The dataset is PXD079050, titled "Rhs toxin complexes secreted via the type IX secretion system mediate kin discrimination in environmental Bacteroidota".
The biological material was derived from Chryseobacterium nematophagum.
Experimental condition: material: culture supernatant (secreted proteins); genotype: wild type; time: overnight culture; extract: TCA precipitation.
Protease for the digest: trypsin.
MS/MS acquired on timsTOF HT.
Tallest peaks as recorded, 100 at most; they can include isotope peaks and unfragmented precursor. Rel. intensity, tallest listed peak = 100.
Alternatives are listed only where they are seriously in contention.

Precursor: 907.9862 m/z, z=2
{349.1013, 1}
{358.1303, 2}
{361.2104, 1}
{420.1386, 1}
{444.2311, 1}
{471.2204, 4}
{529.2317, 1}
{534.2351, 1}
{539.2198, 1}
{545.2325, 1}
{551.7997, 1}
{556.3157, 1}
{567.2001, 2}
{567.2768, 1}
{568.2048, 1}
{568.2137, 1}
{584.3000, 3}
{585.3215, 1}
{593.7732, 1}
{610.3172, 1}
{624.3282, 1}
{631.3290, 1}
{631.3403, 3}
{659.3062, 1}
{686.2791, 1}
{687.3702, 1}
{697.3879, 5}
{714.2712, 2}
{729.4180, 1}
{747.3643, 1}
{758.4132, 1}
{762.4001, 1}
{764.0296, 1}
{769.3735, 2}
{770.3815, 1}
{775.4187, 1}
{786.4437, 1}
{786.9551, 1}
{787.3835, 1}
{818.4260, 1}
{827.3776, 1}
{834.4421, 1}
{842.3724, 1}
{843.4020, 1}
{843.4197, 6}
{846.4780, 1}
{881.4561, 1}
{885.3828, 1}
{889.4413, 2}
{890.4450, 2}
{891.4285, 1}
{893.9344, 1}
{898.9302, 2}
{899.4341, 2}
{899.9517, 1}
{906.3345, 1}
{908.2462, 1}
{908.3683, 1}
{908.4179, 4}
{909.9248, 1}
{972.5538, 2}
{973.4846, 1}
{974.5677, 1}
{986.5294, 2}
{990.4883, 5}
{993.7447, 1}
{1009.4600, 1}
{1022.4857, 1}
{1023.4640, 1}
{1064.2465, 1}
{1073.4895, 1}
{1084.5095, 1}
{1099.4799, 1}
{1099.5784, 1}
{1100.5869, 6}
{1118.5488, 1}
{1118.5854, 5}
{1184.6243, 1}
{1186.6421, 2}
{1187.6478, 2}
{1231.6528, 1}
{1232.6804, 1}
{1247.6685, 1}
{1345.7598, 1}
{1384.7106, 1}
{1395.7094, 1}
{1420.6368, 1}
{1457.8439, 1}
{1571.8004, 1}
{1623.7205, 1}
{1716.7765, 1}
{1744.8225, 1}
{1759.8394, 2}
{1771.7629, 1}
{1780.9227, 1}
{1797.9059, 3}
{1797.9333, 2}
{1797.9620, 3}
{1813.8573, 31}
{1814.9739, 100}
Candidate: NENLIIKFPDAEGNIK (99%)
Formula: C81H131N21O26 | Matched intensity: 52%
Annotation: 471.2204 [b4], 567.2768 [b5-NH3], 584.3000 [b5], 631.3403 [y6], 697.3879 [b6], 729.4180 [y13++], 786.4437 [y14++], 843.4197 [y8], 972.5538 [b8], 990.4883 [y9], 1118.5854 [y10], 1184.6243 [b10], 1384.7106 [b12], 1457.8439 [y13], 1814.9739 [precursor]